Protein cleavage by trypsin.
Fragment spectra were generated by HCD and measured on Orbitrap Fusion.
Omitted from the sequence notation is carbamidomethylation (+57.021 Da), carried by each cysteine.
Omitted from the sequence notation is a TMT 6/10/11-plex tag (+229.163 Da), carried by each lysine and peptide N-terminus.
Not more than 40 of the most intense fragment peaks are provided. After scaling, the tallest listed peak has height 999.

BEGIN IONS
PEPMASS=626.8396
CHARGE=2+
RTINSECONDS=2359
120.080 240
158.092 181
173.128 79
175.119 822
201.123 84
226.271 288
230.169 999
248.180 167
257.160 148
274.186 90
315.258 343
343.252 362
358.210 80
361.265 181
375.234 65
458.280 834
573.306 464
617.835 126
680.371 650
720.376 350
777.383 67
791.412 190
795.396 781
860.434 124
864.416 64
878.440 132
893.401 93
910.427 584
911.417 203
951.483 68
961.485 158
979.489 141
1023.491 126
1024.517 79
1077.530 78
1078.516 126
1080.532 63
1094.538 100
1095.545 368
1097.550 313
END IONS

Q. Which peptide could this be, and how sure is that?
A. LN[Deamidated]DFASTVR (confident, 99%)

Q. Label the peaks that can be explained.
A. 230.169: intact tag; 458.280: b2; 175.119: y1; 795.396: y7; 680.371: y6; 910.427: y8; 573.306: b3; 343.252: b1; 720.376: b4; 315.258: a1; 120.080: immonium F; 791.412: b5; 158.092: y1-17; 961.485: b7-18; 257.160: y2-17; 979.489: b7; 878.440: b6; 617.835: p-18(2+); 860.434: b6-18; 893.401: y8-17; 274.186: y2; 201.123: TV internal; 358.210: y3-17; 173.128: TV-28 internal; 777.383: y7-18; 375.234: y3